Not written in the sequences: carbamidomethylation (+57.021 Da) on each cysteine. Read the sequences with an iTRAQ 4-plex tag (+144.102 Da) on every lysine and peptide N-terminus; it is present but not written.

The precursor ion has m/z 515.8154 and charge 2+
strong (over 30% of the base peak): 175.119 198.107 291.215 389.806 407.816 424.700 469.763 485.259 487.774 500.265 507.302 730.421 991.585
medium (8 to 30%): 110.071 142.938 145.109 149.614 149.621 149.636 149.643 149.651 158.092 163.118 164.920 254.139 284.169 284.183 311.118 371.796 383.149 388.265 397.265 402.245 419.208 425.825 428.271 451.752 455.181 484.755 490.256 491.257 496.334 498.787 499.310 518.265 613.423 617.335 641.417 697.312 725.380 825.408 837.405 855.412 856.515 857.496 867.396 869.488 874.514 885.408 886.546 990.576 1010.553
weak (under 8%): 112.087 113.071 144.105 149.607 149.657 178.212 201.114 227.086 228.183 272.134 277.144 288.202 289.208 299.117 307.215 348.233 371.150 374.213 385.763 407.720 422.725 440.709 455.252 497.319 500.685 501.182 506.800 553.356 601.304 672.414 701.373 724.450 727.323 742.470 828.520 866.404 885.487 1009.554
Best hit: RIVGATNR (98%)
Formula: C40[13C]3H79N16[15N]O12
Monoisotopic mass: 1029.6165 Da
Intensity explained: 27%
Backbone bonds with an ion: 6 of 7
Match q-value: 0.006
Taxon: Mus musculus
Measured neutral mass: 1029.616 Da
Residues the ladder does not order: G4-A5
Assigned peaks: immonium R-NH3 at 112.09 | tag ion at 145.11 | y1-NH3 at 158.09 | y1 at 175.12 | y2-NH3 at 272.13 | b2-NH3 at 397.27 | b3-NH3 at 496.33 | y5-H2O at 500.27 | precursor-NH3^2 at 507.30 | y5 at 518.27 | b4-NH3 at 553.36 | a5 at 613.42 | y6 at 617.34 | b5 at 641.42 | b6-H2O at 724.45 | y7 at 730.42 | b6 at 742.47 | a7 at 828.52 | b7 at 856.52

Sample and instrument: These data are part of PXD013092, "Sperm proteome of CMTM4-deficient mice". The sample was prepared from Mus musculus. Recorded for this sample: material: sperm; itraq mix: Cmtm4 knockout and wild type. Proteins were subjected to digestion with trypsin. Which instrument? Q Exactive.